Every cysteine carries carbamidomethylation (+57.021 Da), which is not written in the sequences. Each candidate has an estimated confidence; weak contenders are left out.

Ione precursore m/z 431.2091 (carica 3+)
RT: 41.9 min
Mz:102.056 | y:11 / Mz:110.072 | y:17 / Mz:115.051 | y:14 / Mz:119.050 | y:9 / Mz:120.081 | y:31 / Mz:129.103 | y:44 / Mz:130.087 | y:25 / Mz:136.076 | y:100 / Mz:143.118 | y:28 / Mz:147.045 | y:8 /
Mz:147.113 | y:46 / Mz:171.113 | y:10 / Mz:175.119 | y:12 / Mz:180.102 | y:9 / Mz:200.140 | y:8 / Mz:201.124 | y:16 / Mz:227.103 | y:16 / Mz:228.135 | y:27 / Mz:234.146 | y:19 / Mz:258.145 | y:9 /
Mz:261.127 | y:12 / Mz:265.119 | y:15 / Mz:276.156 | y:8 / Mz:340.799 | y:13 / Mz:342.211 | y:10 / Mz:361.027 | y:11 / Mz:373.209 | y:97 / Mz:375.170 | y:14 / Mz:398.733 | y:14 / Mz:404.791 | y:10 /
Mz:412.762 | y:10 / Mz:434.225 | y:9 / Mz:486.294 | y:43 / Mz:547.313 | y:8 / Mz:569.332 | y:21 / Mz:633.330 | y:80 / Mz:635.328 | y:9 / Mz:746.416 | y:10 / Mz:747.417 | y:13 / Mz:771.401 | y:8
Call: YEDLSHLAESK (99%)
Mods: none
Theoretical neutral mass: 1290.6092 Da
Mass error: -2.9 ppm
Intensity explained: 35%
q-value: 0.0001
From protein: Utrophin (UTRN, P46939)
Taxon: Homo sapiens
Neutral mass: 1290.605 Da
Stretches of unproven order: Y1-L4, S5-H6, A8-E9
Marked peaks:
y(1)+ +K 147.113
y(2)+ +S 234.146
y(4)+ +AE 434.225
y(5)+ +L 547.313
y(7)+ +SH 771.401
y(1)-H2O+ 129.103
y(1)-NH3+ 130.087
a(2)+ 265.119
imm. E 102.056
imm. H 110.072
imm. Y 136.076
Probable second peptide in the scan: GGIM[Oxidation]LPEK [z=2] - b(2)+ 115.051, b(3)+ 228.135, y(2)+ 276.156, y(3)+ 373.209, b(4)+ 375.170, y(4)+ 486.294, y(5)+ 633.330, y(6)+ 746.416

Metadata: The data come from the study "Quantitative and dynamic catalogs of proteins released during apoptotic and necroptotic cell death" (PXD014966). The sample originates from Homo sapiens. The digestion used trypsin. The data were collected using HCD fragmentation.